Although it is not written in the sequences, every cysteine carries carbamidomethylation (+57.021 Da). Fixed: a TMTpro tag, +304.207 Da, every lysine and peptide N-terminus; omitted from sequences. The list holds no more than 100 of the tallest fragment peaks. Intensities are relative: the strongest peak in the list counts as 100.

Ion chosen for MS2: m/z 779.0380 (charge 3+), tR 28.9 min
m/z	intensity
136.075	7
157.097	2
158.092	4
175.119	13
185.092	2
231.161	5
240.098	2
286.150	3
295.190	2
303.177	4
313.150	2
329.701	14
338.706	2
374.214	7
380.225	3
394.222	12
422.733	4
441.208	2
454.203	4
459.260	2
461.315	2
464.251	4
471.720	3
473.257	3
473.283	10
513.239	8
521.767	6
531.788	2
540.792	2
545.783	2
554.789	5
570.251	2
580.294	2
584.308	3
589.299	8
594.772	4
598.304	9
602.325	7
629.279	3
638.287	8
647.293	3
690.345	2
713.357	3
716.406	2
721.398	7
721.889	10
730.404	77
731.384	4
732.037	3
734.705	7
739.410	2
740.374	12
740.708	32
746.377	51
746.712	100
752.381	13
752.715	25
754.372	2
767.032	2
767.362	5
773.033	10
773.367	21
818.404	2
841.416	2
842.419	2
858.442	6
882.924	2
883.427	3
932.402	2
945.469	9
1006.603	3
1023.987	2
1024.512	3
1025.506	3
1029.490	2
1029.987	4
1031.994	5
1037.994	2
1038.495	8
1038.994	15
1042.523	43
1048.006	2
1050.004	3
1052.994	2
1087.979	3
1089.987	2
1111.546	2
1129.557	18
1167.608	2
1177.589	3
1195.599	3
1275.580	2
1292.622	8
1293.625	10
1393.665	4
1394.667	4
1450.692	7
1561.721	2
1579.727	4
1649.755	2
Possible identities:
1. RQS(+79.97)EGTYSPSQQEVAGAR (99%)
Molecular formula: C87[13C]7H153N28[15N]2O37P
Calculated monoisotopic mass: 2334.0926 Da
Cleavages seen: 15 of 17
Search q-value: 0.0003
Source protein: Protein crumbs homolog 2 (CRB2, Q5IJ48)
Protein positions: 1252-1269
Neutral mass: 2334.092 Da
Stretches of unproven order: G16-A17
Identified fragments: y1 (175.119) | y3 (303.177) | y4 (374.214) | y5 (473.283) | y6 (602.325) | y8 (858.442) | y9 (945.469) | y10 (1042.523) | y10 2+ (521.767) | y11 (1129.557) | y12 (1292.622) | y13 (1393.665) | y14 (1450.692) | y15 (1579.727) | b1 (461.315) | b1 2+ (231.161) | b2 2+ (295.190) | b5 2+ (471.720) | b8 2+ (647.293) | y1-NH3 (158.092) | y3-NH3 (286.150) | y6-H2O (584.308) | y7-NH3 (713.357) | y8-NH3 (841.416) | y10-H2O (1024.512) | y10-NH3 (1025.506) | y11-H2O (1111.546) | y15-H2O (1561.721) | b3-H3PO4 2+ (329.701) | b4-H3PO4 2+ (394.222) | b5-H3PO4 2+ (422.733) | b6-H3PO4 2+ (473.257) | b6-H2O 2+ (513.239) | b7-H3PO4 2+ (554.789) | b7-H2O 2+ (594.772) | b8-H3PO4 (1195.599) | b8-H3PO4 2+ (598.304) | b8-H2O 2+ (638.287) | b10-H3PO4 2+ (690.345) | b11-H3PO4 2+ (754.372) | b12-H3PO4 2+ (818.404) | b13-H3PO4 2+ (882.924) | precursor-H3PO4 3+ (746.377) | precursor-H2O 3+ (773.033) | precursor-NH3 3+ (773.367) | SP-CO internal (157.097) | SP internal (185.092) | PSQ internal (313.150) | PSQQ internal (441.208) | PSQQE internal (570.251) | imm Y (136.075) | precursor-H3PO4 3+ iso1 (746.712) | b13-H3PO4 2+ iso1 (883.427) | y12 iso1 (1293.625) | y13 iso1 (1394.667)

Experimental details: This one is from Homo sapiens. Conditions of this sample: run type: fraction series; extract: Fe-NTA phosphopeptide enrichment; fraction: 7. The digestion used trypsin. How were the spectra acquired? On Orbitrap Ascend, using HCD.